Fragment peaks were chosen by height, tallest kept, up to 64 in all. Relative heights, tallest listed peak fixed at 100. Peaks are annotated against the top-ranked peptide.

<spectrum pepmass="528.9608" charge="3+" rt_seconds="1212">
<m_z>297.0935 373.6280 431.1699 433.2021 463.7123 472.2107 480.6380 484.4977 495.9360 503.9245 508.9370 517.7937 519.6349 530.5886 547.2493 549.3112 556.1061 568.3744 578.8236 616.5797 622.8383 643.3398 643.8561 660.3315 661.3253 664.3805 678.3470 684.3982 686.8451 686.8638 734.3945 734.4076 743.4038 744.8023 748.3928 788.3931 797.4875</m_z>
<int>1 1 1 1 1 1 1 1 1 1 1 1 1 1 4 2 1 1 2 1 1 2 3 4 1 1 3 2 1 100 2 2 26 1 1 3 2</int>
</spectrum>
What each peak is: 686.86 (y11²⁺), 743.40 (y12²⁺), 660.33 (y5), 547.25 (y4), 678.35 (y11-NH3²⁺), 788.39 (y6), 578.82 (y9²⁺), 797.49 (b7), 684.40 (b6), 734.39 (y12-H2O²⁺), 643.34 (y10²⁺), 433.20 (y3), 495.94 (y12³⁺)
Match: VISERVIQLNREE
Probability correct: 0.99
Chemical formula: C67H117N21O23 | Calculated monoisotopic mass: 1583.8631 Da | Explained intensity: 83% | Protein match: Collagen alpha-3(VI) chain (Col6a3, E9PWQ3) | Location: 1197-1209 | Order not fixed by the main ion series: R5-V6, R11-E13

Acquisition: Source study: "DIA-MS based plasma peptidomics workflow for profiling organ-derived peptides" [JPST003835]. Organism of origin: Mus musculus. These are peptides measured without any protease digest. The instrument was timsTOF HT.